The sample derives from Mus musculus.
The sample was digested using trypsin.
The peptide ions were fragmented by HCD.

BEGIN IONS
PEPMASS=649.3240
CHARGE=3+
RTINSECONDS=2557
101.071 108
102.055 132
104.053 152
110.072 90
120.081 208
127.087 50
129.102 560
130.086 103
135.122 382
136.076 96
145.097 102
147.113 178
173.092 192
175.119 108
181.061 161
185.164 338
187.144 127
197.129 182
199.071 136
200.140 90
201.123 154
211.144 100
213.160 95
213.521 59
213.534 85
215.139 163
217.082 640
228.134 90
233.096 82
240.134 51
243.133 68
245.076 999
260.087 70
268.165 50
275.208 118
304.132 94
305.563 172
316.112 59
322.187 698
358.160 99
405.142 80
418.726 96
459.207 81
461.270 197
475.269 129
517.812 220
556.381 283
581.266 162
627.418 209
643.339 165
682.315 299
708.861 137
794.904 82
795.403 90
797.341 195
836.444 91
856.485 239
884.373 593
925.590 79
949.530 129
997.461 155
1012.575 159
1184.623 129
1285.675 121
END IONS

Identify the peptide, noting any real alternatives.
DEITAMTGDGVNDAPALKK (99%)

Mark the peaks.
y1: 147.113
y2: 275.208
y5: 556.381
y6: 627.418
y8: 856.485
y10: 1012.575
y12: 1184.623
y13: 1285.675
y13^2: 643.339
y14^2: 708.861
y16^2: 794.904
b2: 245.076
b3: 358.160
b4: 459.207
y1-18: 129.102
y1-17: 130.086
a2: 217.082
int. APA: 240.134
int. TAM: 304.132
int. MTGD: 405.142
Imm-E: 102.055
Imm-M: 104.053
y16^2+i: 795.403

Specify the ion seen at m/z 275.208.
It is y2 at m/z 275.208: the last 2 residues (KK), charge 1+.

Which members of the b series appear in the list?
b2, b3 and b4.